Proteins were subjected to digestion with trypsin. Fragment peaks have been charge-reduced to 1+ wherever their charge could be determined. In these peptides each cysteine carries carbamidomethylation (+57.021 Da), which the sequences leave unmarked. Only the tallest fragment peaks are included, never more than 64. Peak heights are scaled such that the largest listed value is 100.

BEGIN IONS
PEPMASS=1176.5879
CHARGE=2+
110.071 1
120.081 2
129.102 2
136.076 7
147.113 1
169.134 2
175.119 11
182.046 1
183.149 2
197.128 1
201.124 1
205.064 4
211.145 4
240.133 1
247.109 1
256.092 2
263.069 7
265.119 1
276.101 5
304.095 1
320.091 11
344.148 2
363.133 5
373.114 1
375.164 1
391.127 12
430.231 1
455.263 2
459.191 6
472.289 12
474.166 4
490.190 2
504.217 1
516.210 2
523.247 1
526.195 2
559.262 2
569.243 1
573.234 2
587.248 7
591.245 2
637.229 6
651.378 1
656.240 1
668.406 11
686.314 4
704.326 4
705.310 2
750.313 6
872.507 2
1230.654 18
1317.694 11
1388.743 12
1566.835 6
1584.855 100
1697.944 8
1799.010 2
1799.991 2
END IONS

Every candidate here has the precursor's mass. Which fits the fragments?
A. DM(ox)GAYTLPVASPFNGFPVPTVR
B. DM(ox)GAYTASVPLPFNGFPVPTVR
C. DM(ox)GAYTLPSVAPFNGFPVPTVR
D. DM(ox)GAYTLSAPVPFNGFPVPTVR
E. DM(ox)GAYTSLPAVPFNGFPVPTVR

A, i.e. DM(ox)GAYTLPVASPFNGFPVPTVR. How many b and y ions match? 13 for A, 10 for B, 11 for C, 11 for D and 10 for E.

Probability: 99%
Assignments:
imm F: 120.08
imm Y: 136.08
internal-PV-CO: 169.13
y1: 175.12
internal-LP-CO: 183.15
internal-PV: 197.13
internal-TV: 201.12
internal-M(ox)G: 205.06
internal-LP: 211.15
internal-YT-H2O: 247.11
b3-CH4SO: 256.09
b2: 263.07
internal-YT: 265.12
internal-M(ox)GA: 276.10
b3: 320.09
a4: 363.13
b4-H2O: 373.11
b4: 391.13
y4-NH3: 455.26
y4: 472.29
b5-CH4SO: 490.19
b6-CH4SO: 591.25
b6-H2O: 637.23
y6-NH3: 651.38
y6: 668.41
b7-CH4SO: 704.33
b7-H2O: 750.31
y8: 872.51
y11: 1230.65
y12: 1317.69
y13: 1388.74
y15-H2O: 1566.84
y15: 1584.86
y16: 1697.94
y17: 1799.01